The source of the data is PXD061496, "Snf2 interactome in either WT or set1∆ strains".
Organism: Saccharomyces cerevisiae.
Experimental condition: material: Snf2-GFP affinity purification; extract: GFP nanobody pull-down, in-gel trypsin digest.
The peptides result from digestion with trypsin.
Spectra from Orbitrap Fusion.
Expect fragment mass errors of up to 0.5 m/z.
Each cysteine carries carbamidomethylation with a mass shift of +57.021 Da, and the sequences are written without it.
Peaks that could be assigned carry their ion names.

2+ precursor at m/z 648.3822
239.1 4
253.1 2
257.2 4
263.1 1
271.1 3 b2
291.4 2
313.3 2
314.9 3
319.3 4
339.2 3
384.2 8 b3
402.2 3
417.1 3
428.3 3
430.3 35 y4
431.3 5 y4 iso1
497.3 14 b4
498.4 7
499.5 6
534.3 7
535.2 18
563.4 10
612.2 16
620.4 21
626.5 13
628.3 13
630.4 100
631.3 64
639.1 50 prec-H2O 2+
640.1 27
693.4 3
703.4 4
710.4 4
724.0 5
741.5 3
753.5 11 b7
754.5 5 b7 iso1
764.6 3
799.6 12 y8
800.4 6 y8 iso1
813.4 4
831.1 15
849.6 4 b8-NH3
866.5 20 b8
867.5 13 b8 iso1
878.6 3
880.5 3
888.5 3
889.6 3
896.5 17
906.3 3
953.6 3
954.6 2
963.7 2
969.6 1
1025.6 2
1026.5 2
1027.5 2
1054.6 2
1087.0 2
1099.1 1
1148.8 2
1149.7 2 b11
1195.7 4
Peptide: (fo)-EILIQGALPSVK (prob. 0.85); something unlisted (prob. 0.15)
Elemental formula: C59H102N14O18; Monoisotopic mass: 1294.7497 Da; Error: +0.1 ppm; Intensity explained: 30%; Bond coverage: 6 of 11; Source protein: Acetyl-CoA carboxylase (ACC1, Q00955); Residues: 1027-1038